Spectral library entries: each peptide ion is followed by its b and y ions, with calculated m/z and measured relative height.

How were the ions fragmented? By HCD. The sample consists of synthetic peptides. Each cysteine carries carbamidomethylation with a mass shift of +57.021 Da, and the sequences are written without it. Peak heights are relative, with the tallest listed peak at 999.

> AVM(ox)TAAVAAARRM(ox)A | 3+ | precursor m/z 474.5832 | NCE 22
171.113 180 b2
318.148 60 b3
431.240 10 y8++
466.758 100 y9++
502.277 100 y10++
552.801 340 y11++
626.318 999 y12++
675.853 10 y13++

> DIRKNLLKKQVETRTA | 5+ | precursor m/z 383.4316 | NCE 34
191.103 120 y2
229.118 50 b2
257.161 40 b4++
314.182 130 b5++
347.204 330 y3
370.577 70 b9+++
370.724 150 b6++
385.219 40 b3
413.263 360 b10+++
427.266 120 b7++
429.598 20 y11+++
446.286 110 b11+++
448.251 999 y4
466.762 40 y8++
491.314 50 b8++
513.314 120 b4
530.809 70 y9++
555.361 60 b9++
577.294 280 y5
619.391 50 b10++
627.357 80 b5
676.362 60 y6
740.441 40 b6
804.421 50 y7
853.525 30 b7
932.516 20 y8
981.620 20 b8

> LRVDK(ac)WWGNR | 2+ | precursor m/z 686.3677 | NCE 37
175.119 470 y1
270.192 180 b2
346.183 210 y3
369.261 40 b3
484.288 899 b4
532.263 270 y4
629.826 50 y9++
654.393 300 b5
718.342 360 y5
840.473 360 b6
888.448 999 y6
1003.474 490 y7
1026.552 230 b7
1083.573 160 b8
1102.543 629 y8
1197.616 210 b9

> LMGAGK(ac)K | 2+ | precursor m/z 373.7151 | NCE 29
147.113 100 y1
245.132 60 b2
302.153 30 b3
317.173 20 y6++
317.218 120 y2
374.240 250 y3
445.277 80 y4
502.298 999 y5
633.339 360 y6

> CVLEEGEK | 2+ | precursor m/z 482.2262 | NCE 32
147.113 80 y1
260.106 280 b2
276.155 40 y2
333.177 210 y3
352.677 20 y6++
373.190 40 b3
462.219 240 y4
591.262 270 y5
704.346 999 y6
803.415 110 y7

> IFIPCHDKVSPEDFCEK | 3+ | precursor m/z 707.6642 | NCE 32
147.113 100 y1
261.160 999 b2
276.155 60 y2
374.244 30 b3
436.186 140 y3
462.692 110 y7++
506.208 20 y8++
583.254 270 y4
698.281 90 y5
745.833 90 y12++
825.848 70 y13++
827.324 50 y6
874.374 410 y14++
924.377 220 y7
930.916 90 y15++
1004.451 20 y16++
1011.409 190 y8
1110.477 70 y9
1238.572 50 y10
1353.599 40 y11
1490.658 20 y12

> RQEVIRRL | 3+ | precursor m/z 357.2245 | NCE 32
132.102 31 y1
207.608 31 b3++
222.656 31 y3++
279.198 31 y4++
285.167 468 b2
288.203 140 y2
328.732 234 y5++
391.735 156 b6++
393.253 78 y6++
414.210 999 b3
444.304 31 y3
457.283 328 y7++
469.786 31 b7++
513.278 265 b4
626.362 62 b5
782.463 16 b6

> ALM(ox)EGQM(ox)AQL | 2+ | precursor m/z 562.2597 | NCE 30
132.102 500 y1
185.128 359 b2
260.160 375 y2
331.198 94 y3
332.164 437 b3
461.206 437 b4
478.233 94 y4
518.228 109 b5
646.286 999 b6
793.322 812 b7
864.359 343 b8
992.418 125 b9

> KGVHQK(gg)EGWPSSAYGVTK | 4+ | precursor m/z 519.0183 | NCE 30
147.113 200 y1
186.124 20 b2
211.629 30 b4++
248.160 360 y2
275.658 40 b5++
284.160 130 y5++
285.192 50 b3
347.229 70 y3
388.868 170 b9+++
396.727 50 b6++
404.250 579 y4
421.219 180 b10+++
422.251 260 b4
450.230 80 b11+++
455.237 330 y9++
461.249 90 b7++
489.759 90 b8++
550.310 90 b5
567.314 839 y5
582.799 999 b9++
609.304 50 b16+++
631.325 50 b10++
638.351 450 y6
674.841 40 b11++
718.357 80 b12++
725.383 989 y7
753.876 90 b13++
812.415 549 y8
909.468 180 y9
921.490 50 b7
978.512 60 b8
1164.591 80 b9

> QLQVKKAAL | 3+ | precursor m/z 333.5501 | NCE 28
132.102 999 y1
203.139 294 y2
242.150 333 b2
265.687 118 y5++
274.176 39 y3
315.221 470 y6++
379.250 294 y7++
398.756 59 b7++
402.271 607 y4
434.274 235 b8++
435.792 372 y8++
530.366 783 y5
597.372 59 b5
629.434 313 y6
757.493 39 y7

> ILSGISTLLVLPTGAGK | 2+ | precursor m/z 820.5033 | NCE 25
147.113 20 y1
204.134 70 y2
227.175 260 b2
275.171 30 y3
314.207 100 b3
332.193 60 y4
371.229 480 b4
433.241 30 y5
484.313 350 b5
530.293 899 y6
571.345 50 b6
643.377 649 y7
672.393 140 b7
742.446 519 y8
763.961 90 y16++
785.477 170 b8
855.530 629 y9
898.561 100 b9
968.614 300 y10
997.629 170 b10
1069.662 260 y11
1110.713 70 b11
1156.694 999 y12
1269.778 120 y13
1326.799 120 y14
1413.831 340 y15

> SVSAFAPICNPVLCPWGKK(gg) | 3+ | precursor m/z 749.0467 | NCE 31
131.081 30 y1++
187.108 360 b2
261.156 140 y1
274.140 100 b3
345.177 90 b4
365.206 70 y5++
389.251 90 y2
445.221 40 y6++
446.272 220 y3
492.245 40 b5
563.282 40 b6
599.824 80 y9++
632.351 70 y4
729.404 669 y5
736.860 100 y11++
841.929 999 y13++
877.447 360 y14++
889.435 330 y6
950.982 70 y15++
986.500 30 y16++
1002.519 280 y7
1030.016 110 y17++
1047.493 50 b10
1101.587 30 y8
1198.640 280 y9
1312.683 110 y10
1472.714 90 y11
1682.851 80 y13

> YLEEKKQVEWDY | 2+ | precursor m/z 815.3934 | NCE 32
182.081 280 y1
277.155 999 b2
297.108 410 y2
406.197 350 b3
483.187 160 y3
535.240 140 b4
667.343 90 b10++
724.856 460 b11++
733.862 100 y11++
791.430 150 b6
919.488 310 b7
967.452 170 y7
1018.557 250 b8
1095.547 120 y8
1147.599 280 b9
1224.589 170 y9
1353.632 150 y10